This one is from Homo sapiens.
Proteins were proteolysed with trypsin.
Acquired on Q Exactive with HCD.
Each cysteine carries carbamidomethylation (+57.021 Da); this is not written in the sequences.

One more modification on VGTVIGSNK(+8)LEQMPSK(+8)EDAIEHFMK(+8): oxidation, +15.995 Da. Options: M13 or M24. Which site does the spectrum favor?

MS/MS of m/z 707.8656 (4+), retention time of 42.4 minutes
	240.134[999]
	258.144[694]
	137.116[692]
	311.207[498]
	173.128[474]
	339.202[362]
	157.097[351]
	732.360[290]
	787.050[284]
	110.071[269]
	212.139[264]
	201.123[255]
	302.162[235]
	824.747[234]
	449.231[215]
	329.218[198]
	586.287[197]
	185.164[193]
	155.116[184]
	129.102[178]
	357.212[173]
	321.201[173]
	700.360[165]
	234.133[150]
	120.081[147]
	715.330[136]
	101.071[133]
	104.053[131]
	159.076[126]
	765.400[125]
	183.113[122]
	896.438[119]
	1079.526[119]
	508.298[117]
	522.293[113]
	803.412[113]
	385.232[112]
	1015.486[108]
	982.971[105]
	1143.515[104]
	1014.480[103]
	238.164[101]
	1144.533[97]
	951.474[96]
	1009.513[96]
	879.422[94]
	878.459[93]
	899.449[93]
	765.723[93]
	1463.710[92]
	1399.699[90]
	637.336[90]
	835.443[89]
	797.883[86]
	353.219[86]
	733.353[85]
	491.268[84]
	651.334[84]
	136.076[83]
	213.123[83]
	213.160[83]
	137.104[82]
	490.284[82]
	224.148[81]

The signal assigned to y_2 at 302.162, y_3 at 449.231 and y_12++ at 732.360 is compatible with M24 and not with M13. It sits on M24: VGTVIGSNK(+8)LEQMPSK(+8)EDAIEHFM(ox)K(+8).

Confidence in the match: 0.99
Peaks accounted for:
101.071 Q immonium
104.053 M immonium
110.071 H immonium
120.081 F immonium
129.102 a_2
137.116 y_1-H2O
157.097 b_2
159.076 GT internal
173.128 TV-CO internal
183.113 TV-H2O internal
185.164 VI-CO internal
201.123 TV internal
213.160 VI internal
224.148 SK(+8) internal
238.164 y_2-CH4SO
240.134 b_3-H2O
258.144 b_3
302.162 y_2
321.201 PSK(+8) internal
329.218 a_4
339.202 b_4-H2O
357.212 b_4
385.232 y_3-CH4SO
449.231 y_3
522.293 y_4-CH4SO
586.287 y_4
651.334 y_5-CH4SO
700.360 y_12-CH4SO++
715.330 y_5
732.360 y_12++
787.050 y_20+++
797.883 y_13++
824.747 y_21+++
899.449 y_7
982.971 y_16++
1014.480 y_8
1015.486 y_8 isotope
1079.526 y_9-CH4SO
1143.515 y_9
1463.710 y_12